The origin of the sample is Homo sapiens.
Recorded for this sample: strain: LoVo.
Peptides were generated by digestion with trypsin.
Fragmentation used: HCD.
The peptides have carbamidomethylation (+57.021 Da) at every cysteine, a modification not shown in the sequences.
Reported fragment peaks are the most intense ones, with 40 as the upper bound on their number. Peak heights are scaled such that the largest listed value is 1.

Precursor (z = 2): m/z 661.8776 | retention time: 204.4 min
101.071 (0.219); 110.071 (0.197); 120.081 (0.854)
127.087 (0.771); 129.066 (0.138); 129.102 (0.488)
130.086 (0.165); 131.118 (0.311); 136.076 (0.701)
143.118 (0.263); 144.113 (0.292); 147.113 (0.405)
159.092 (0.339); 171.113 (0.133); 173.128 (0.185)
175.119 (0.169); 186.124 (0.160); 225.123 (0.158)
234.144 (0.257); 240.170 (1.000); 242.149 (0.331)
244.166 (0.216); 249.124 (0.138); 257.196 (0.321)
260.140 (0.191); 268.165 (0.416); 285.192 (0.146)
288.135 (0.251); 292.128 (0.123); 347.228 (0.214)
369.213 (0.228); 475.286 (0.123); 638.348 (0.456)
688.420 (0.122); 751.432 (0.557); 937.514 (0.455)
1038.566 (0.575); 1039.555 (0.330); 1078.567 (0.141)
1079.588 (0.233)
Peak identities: y1 (147.113), y2 (234.144), y3 (347.228), y4 (475.286), y5 (638.348), y6 (751.432), y7 (937.514), y8 (1038.566), b2 (285.192), y1-H2O (129.102), y1-NH3 (130.086), b2-NH3 (268.165), b3-NH3 (369.213), a1 (144.113), a2 (257.196), int(QL) (242.149), int(TW-CO) (260.140), int(TW) (288.135), int(YQ) (292.128), imm. Q (101.071), imm. Y (136.076), imm. W (159.092)
Candidate: [+43.0058]-KLTWLYQLSK, 99%
PTMs: carbamylation on the N-terminus; Mass error: +0.9 ppm; Explained intensity: 57%; From protein: Cullin-1 (CUL1, Q13616); Species: Homo sapiens; Measured neutral mass: 1321.741 Da